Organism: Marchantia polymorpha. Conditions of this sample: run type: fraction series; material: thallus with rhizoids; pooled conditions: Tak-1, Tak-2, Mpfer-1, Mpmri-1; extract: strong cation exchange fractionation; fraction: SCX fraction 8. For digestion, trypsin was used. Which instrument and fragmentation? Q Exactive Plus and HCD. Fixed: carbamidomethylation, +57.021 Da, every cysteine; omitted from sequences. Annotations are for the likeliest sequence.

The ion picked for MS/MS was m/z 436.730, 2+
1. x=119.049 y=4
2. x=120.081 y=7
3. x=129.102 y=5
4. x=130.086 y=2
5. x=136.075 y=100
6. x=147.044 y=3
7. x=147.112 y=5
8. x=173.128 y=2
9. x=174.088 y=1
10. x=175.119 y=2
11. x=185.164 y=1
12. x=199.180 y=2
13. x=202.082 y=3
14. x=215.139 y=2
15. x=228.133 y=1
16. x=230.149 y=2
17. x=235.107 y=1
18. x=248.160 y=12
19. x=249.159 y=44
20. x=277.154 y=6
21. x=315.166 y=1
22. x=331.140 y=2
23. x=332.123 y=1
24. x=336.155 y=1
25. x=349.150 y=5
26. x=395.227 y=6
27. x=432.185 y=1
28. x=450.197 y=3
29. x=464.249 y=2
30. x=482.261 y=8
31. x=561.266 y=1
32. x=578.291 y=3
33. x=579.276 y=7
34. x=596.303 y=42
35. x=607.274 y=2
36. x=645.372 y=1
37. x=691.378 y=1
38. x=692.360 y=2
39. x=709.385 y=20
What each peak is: 147.112: y1+ +K, 248.160: y2+ +T, 395.227: y3+ +F, 482.261: y4+ +S, 596.303: y5+ +N, 709.385: y6+ +L, 277.154: b2+ +YL, 129.102: y1-H2O+, 130.086: y1-NH3+, 230.149: y2-H2O+, 464.249: y4-H2O+, 578.291: y5-H2O+, 579.276: y5-NH3+, 691.378: y6-H2O+, 692.360: y6-NH3+, 249.159: a2+, 174.088: NS-CO internal, 202.082: NS internal, 228.133: LN internal, 235.107: SF internal, 315.166: LNS internal, 331.140: NSF-H2O internal, 336.155: SFT internal, 349.150: NSF internal, 450.197: NSFT internal, 120.081: imm. F, 136.075: imm. Y
Peptide call: YLNSFTK - 99%
Mods: none
Molecular formula: C41H61N9O12
Monoisotopic mass: 871.4440 Da
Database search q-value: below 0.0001